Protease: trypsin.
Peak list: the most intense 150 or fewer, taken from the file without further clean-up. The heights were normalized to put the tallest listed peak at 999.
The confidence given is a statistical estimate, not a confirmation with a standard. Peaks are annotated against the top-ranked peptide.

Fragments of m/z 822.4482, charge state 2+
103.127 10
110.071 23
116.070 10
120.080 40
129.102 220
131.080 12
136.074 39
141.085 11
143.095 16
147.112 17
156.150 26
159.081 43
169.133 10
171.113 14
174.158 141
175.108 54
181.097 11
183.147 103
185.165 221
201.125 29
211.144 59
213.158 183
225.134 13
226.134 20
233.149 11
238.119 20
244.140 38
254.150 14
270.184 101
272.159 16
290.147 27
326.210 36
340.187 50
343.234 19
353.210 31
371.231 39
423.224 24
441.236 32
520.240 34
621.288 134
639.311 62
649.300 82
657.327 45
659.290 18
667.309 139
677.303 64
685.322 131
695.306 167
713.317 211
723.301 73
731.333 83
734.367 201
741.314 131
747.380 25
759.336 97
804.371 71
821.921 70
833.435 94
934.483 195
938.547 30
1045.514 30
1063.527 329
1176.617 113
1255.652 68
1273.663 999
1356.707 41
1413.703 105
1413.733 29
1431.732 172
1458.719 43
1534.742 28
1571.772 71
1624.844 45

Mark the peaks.
290.15 → y2
520.24 → y4
621.29 → y5
734.37 → y6
833.44 → y7
934.48 → y8
1063.53 → y9
1176.62 → y10
1273.66 → y11
1431.73 → y13
213.16 → b2
270.18 → b3
371.23 → b4
1045.51 → y9-H2O
1255.65 → y11-H2O
1356.71 → y12-H2O
1413.73 → y13-H2O
185.17 → a2
343.23 → a4
171.11 → int. LG
183.15 → int. PI-CO
201.13 → int. TV
211.14 → int. PI
254.15 → int. LGT-H2O
272.16 → int. LGT
340.19 → int. PIE
441.24 → int. TPIE

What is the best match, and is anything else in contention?
#1 VLGTPIETVITTEDR (near certain, 99%)

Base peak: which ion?
At m/z 1273.663: y11, corresponding to the last 11 residues (PIETVITTEDR), charge 1+.

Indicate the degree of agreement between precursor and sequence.
Referenced to the computed m/z of 822.4462, the error is +2.5 ppm.